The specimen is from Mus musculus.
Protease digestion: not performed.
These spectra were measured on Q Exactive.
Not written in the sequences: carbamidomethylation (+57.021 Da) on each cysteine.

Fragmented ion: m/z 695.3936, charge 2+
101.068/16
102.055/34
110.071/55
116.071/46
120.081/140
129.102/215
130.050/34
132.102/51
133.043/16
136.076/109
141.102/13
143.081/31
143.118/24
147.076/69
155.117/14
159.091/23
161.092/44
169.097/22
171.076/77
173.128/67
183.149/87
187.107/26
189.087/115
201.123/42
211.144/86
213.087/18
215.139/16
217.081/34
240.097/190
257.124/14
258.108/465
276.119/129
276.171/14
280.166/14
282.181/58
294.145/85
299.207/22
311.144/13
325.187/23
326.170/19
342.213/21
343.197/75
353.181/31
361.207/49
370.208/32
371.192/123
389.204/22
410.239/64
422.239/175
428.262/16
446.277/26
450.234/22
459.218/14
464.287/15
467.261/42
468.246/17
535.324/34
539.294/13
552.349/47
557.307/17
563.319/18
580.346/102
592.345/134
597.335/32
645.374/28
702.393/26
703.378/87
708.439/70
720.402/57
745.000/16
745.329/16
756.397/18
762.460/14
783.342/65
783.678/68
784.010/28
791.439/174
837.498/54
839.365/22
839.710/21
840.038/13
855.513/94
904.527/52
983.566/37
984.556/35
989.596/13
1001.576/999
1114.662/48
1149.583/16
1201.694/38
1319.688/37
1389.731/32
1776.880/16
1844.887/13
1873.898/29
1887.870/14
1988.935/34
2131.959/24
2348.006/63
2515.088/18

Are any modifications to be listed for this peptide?
None to report.

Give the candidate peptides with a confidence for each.
* STSLPLAQGIKFQ - 0.99

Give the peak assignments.
mz,ion
147.08,y1
294.15,y2
422.24,y3
535.32,y4
592.35,y5
720.40,y6
791.44,y7
904.53,y8
1001.58,y9
1114.66,y10
1201.69,y11
189.09,b2
276.12,b3
389.20,b4
130.05,y1-NH3
703.38,y6-NH3
984.56,y9-NH3
171.08,b2-H2O
258.11,b3-H2O
371.19,b4-H2O
468.25,b5-H2O
161.09,a2
361.21,a4
173.13,SL-CO internal
183.15,LP-CO internal
201.12,SL internal
211.14,LP internal
257.12,AQG internal
276.17,KF internal
282.18,PLA internal
299.21,GIK internal
370.21,LAQG internal
410.24,PLAQ internal
446.28,GIKF internal
467.26,PLAQG internal
580.35,PLAQGI internal
120.08,immonium F